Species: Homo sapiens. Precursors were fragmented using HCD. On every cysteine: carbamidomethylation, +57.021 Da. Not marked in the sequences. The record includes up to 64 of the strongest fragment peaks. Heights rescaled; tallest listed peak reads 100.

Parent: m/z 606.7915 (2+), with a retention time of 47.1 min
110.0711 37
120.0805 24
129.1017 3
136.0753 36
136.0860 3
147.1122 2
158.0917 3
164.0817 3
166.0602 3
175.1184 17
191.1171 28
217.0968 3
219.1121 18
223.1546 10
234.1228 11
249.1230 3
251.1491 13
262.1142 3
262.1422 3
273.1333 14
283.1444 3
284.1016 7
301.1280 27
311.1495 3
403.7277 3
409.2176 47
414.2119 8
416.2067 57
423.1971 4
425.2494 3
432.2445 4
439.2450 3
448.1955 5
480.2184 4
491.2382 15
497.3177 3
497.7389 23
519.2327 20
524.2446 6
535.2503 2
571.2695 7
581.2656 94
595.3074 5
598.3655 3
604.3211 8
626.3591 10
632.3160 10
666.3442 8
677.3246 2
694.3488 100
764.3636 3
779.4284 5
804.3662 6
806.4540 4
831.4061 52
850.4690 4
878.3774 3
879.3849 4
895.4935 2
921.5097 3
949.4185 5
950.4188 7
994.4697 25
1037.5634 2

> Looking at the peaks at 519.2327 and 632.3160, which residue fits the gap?
The match is leucine or isoleucine (L/I): gap 113.0833, residue mass 113.0841.

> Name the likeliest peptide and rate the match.
AFYHLGDYAR - 99%

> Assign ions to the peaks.
694.3488 [y6], 581.2656 [y5], 416.2067 [y7²⁺], 831.4061 [y7], 409.2176 [y3], 110.0711 [Imm-H], 136.0753 [Imm-Y], 191.1171 [a2], 301.1280 [internal-YH], 994.4697 [y8], 120.0805 [Imm-F], 497.7389 [y8²⁺], 519.2327 [b4], 219.1121 [b2], 175.1184 [y1], 491.2382 [a4], 273.1333 [internal-YH-CO], 251.1491 [internal-HL], 632.3160 [b5], 223.1546 [internal-HL-CO], 414.2119 [internal-YHL], 604.3211 [a5], 571.2695 [y9²⁺], 524.2446 [y4], 804.3662 [b7], 448.1955 [internal-FYH], 949.4185 [b8-H2O], 423.1971 [internal-HLGD], 158.0917 [y1-NH3], 677.3246 [y6-NH3]

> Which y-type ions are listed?
y1, y3, y4, y5, y6, y7, y8 and y9.